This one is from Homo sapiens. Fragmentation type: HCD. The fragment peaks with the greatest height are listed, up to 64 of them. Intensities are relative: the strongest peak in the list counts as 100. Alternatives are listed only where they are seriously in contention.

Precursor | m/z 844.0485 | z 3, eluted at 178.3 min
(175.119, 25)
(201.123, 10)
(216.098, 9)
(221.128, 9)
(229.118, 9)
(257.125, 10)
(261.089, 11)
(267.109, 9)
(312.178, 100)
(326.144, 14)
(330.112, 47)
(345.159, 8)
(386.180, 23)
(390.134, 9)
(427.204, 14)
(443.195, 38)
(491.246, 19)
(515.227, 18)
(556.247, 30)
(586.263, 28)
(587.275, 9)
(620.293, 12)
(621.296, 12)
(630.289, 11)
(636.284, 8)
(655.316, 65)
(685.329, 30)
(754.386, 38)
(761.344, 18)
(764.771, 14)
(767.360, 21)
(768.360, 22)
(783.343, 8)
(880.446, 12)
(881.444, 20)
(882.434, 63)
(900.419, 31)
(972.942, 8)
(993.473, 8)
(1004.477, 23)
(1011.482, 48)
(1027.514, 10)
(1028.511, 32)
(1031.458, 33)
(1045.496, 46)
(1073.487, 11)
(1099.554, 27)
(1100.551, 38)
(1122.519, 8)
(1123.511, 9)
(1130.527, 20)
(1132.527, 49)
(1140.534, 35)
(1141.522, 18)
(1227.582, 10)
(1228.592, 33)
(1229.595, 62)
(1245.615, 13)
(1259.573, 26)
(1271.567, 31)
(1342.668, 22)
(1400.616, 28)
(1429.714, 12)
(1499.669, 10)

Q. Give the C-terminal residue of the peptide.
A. Arginine, R.

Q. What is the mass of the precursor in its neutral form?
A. 2529.124 Da, found by subtracting 1.00728 from the m/z and multiplying the difference by 3.

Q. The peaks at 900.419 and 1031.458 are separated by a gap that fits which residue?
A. Observed difference: 131.039. Matching residue: methionine (M). Residue mass: 131.040.

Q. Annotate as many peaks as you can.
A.
m/z 175.119: y1
m/z 312.178: y2
m/z 427.204: y3
m/z 556.247: y4
m/z 655.316: y5
m/z 754.386: y6
m/z 882.434: y7
m/z 1011.482: y8
m/z 1140.534: y9
m/z 1271.567: y10
m/z 636.284: y10^2+
m/z 1400.616: y11
m/z 1499.669: y12
m/z 972.942: y16^2+
m/z 1141.522: y19^2+
m/z 761.344: y19^3+
m/z 386.180: b3
m/z 515.227: b4
m/z 586.263: b5
m/z 685.329: b6
m/z 900.419: b8
m/z 1031.458: b9
m/z 1130.527: b10
m/z 1259.573: b11
m/z 630.289: b11^2+
m/z 993.473: y8-18
m/z 1122.519: y9-18
m/z 1123.511: y9-17
m/z 221.128: a2
m/z 201.123: int VE-28
m/z 216.098: int SQ
m/z 229.118: int VE
m/z 261.089: int EM
m/z 267.109: int HE
m/z 390.134: int EME

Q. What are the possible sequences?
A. TFHEAVSQMVEMEEQVVEDHR
Match confidence: near certain, 99%